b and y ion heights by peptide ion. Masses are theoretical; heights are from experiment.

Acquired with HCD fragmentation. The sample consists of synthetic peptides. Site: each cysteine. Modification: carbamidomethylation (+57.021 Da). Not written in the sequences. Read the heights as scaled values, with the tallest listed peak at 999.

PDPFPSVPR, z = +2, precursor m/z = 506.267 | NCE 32
175.119 10 y1
213.087 260 b2
272.172 40 y2
278.166 160 y5++
310.140 50 b3
351.700 50 y6++
400.227 120 y7++
457.208 30 b4
457.740 10 y8++
458.272 50 y4
555.325 999 y5
702.393 110 y6
799.446 589 y7
914.473 70 y8

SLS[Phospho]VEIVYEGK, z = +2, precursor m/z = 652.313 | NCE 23
147.113 80 y1
201.123 500 b2
204.134 210 y2
333.177 160 y3
368.122 140 b3
496.240 629 y4
595.309 500 y5
608.797 100 y10++
708.393 390 y6
808.385 130 b7
837.435 909 y7
936.504 240 y8
1100.491 40 b9
1103.502 999 y9

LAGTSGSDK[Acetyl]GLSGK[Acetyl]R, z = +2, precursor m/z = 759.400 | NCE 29
175.119 230 y1
185.128 370 b2
242.150 170 b3
343.198 160 b4
345.224 100 y2
402.246 440 y3
489.278 789 y4
516.278 40 y9++
544.788 30 y10++
574.283 30 b7
588.304 160 y11++
602.362 250 y5
638.828 170 y12++
659.383 999 y6
667.339 300 y13++
689.310 40 b8
702.857 170 y14++
829.489 569 y7
859.416 30 b9
944.516 440 y8
1031.548 410 y9
1088.569 959 y10
1175.601 949 y11
1276.649 110 y12
1333.671 360 y13
1404.708 90 y14

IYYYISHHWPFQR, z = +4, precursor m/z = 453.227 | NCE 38
175.119 240 y1
274.153 40 y4++
277.155 170 b2
303.178 100 y2
367.193 10 y5++
435.722 140 y6++
440.218 50 b3
450.246 140 y3
504.252 90 y7++
547.299 999 y4
547.768 60 y8++
603.281 10 b4
604.310 60 y9++
685.841 60 y10++
716.365 80 b5
733.378 579 y5
767.373 20 y11++
870.437 420 y6
1007.496 50 y7
1077.515 20 b8
1094.528 110 y8
1207.612 20 y9

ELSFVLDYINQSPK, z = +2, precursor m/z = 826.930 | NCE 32
147.113 40 y1
243.134 220 b2
244.166 190 y2
330.166 140 b3
331.198 230 y3
477.234 70 b4
573.299 330 y5
576.303 80 b5
686.383 200 y6
689.387 10 b6
849.446 360 y7
964.473 659 y8
967.477 10 b8
1077.557 999 y9
1176.626 360 y10
1323.694 120 y11
1410.726 180 y12

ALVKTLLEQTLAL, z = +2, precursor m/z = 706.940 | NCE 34
132.102 659 y1
185.128 999 b2
203.139 470 y2
284.197 200 b3
412.292 170 b4
434.779 190 b8++
498.808 250 b9++
513.340 190 b5
549.332 509 b10++
626.424 340 b6
739.508 669 b7
868.550 629 b8
996.609 420 b9
1097.656 470 b10

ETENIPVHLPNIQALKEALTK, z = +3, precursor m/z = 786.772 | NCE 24
474.183 118 b4
587.267 176 b5
663.393 59 y12++
719.935 29 y13++
788.464 88 y14++
873.540 59 y8
886.525 999 y16++
943.067 59 y17++
1000.089 59 y18++
1064.610 29 y19++
1325.779 29 y12

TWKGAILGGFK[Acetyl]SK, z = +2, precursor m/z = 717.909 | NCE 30
147.113 50 y1
234.145 100 y2
288.134 310 b2
404.250 80 y3
416.229 50 b3
473.251 80 b4
544.288 120 b5
551.319 40 y4
574.345 999 y11++
608.340 90 y5
657.372 130 b6
665.362 420 y6
667.385 110 y12++
770.456 90 b7
778.446 430 y7
827.477 20 b8
884.499 30 b9
891.530 250 y8
962.567 160 y9
1019.588 899 y10
1031.567 20 b10
1147.683 330 y11
1201.673 30 b11
1288.705 10 b12

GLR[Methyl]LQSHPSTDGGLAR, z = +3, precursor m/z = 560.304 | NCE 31
175.119 100 y1
246.156 20 y2
335.206 10 b6++
403.735 360 b7++
416.262 40 y4
437.225 909 y9++
452.262 50 b8++
473.283 450 y5
495.778 70 b9++
505.754 20 y10++
546.301 20 b10++
582.372 90 b5
588.310 240 y6
603.815 110 b11++
632.326 10 b12++
660.836 110 b13++
669.404 280 b6
669.842 40 y13++
689.358 500 y7
776.390 490 y8
806.463 999 b7
873.442 859 y9

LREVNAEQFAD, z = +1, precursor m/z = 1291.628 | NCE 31
270.192 80 b2
399.235 210 b3
498.303 100 b4
612.346 240 b5
812.426 819 b7
940.485 230 b8
1087.553 170 b9
1158.590 999 b10
1178.544 90 y10

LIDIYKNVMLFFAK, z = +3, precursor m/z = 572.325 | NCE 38
147.113 669 y1
183.113 70 y3++
218.150 999 y2
227.175 579 b2
342.202 639 b3
365.218 979 y3
455.286 80 b4
512.287 829 y4
549.312 240 y9++
625.371 579 y5
630.844 140 y10++
687.386 50 y11++
744.900 180 y12++
746.445 40 b6
749.412 120 b12++
756.411 599 y6
801.442 70 y13++
855.480 310 y7
860.488 160 b7
959.556 70 b8
969.523 719 y8
1090.597 40 b9
1097.618 310 y9
1260.681 180 y10

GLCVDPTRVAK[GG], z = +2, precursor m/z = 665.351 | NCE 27
171.113 40 b2
261.156 240 y1
331.143 490 b3
332.193 110 y2
393.235 10 y6++
430.212 50 b4
431.261 20 y3
545.239 80 b5
580.298 270 y9++
587.362 30 y4
636.840 40 y10++
688.410 30 y5
785.463 999 y6
899.440 80 b8
900.490 849 y7
998.509 80 b9
999.558 430 y8
1069.546 200 b10
1159.589 90 y9